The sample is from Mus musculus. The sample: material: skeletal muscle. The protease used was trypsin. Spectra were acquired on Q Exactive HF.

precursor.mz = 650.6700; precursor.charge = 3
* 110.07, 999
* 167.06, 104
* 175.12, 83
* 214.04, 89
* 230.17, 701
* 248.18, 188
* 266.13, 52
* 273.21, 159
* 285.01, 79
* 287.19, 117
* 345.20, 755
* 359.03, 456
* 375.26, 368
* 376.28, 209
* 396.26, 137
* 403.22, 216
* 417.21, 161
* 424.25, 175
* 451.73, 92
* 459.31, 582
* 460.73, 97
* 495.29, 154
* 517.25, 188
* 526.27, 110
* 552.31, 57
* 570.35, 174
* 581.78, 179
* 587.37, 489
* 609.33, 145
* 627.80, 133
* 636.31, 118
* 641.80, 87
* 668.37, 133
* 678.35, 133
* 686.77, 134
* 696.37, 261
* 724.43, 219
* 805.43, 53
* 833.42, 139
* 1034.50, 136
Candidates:
- (tmt)-GHAGGSHSNQHQM(ox)K(tmt) | fairly confident
Mods: a TMT 6/10/11-plex tag on the N-terminus, oxidation on M13 and a TMT 6/10/11-plex tag on K14; Formula: C74[13C]8H130N26[15N]2O25S; Monoisotopic mass: 1948.9692 Da; Precursor error: +9.7 ppm; Share of listed intensity explained: 62%; Neutral mass: 1948.988 Da; Order taken from the database: H11-M13
Assignments:
110.07 → H immonium
230.17 → cleaved tag
266.13 → HAG internal
287.19 → b1
376.28 → y1
396.26 → a2
417.21 → b7(2+)
424.25 → b2
451.73 → b8-H2O(2+)
459.31 → y2-CH4SO
460.73 → b8(2+)
495.29 → b3
552.31 → b4
581.78 → b10(2+)
587.37 → y3-CH4SO
609.33 → b5
641.80 → b11-NH3(2+)
668.37 → a6
678.35 → b6-H2O
696.37 → b6
724.43 → y4-CH4SO
805.43 → a7
833.42 → b7
1034.50 → b9